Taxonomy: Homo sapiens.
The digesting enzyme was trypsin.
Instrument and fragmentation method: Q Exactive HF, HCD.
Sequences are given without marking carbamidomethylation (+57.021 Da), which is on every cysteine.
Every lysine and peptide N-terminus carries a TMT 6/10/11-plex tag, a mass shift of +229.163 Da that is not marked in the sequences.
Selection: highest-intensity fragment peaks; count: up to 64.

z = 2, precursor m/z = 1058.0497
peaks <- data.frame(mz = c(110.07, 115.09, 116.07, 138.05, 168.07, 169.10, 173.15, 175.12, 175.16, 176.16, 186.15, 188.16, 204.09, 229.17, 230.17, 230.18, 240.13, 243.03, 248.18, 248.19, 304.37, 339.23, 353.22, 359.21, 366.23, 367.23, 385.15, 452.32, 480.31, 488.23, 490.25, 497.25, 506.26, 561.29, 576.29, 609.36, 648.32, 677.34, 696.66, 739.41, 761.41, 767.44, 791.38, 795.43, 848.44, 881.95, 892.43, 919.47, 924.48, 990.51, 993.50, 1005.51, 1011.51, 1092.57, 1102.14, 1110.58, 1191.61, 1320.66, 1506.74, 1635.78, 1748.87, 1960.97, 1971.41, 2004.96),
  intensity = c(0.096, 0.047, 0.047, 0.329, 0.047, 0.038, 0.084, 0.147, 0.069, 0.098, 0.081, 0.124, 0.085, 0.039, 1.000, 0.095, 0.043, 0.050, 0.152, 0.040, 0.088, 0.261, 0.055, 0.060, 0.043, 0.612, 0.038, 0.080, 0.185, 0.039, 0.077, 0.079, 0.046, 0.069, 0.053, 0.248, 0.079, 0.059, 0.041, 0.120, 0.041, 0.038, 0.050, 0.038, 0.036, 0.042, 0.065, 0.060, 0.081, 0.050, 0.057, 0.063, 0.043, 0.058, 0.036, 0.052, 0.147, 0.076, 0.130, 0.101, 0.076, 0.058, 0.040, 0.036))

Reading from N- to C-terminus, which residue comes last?
R, arginine.

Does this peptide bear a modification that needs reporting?
None.

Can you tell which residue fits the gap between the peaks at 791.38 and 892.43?
Subtraction gives 101.05, which matches the residue mass of threonine (T) (101.05).

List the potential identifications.
1. HIEWESVLTNTAGCLR (very strong)

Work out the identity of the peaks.
immonium H 110.07, y1 175.12, tag ion 230.17, a1 339.23, b1 367.23, a2 452.32, b2 480.31, y4-NH3 488.23, y5 576.29, b3 609.36, y6 677.34, a4 767.44, y7 791.38, b4 795.43, y8 892.43, b5 924.48, b6-H2O 993.50, y9 1005.51, b6 1011.51, b7-H2O 1092.57, b7 1110.58, y11 1191.61, y12 1320.66, y13 1506.74, y14 1635.78, y15 1748.87

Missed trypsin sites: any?
The peptide contains none.

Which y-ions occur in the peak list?
y1, y5, y6, y7, y8, y9, y11, y12, y13, y14 and y15.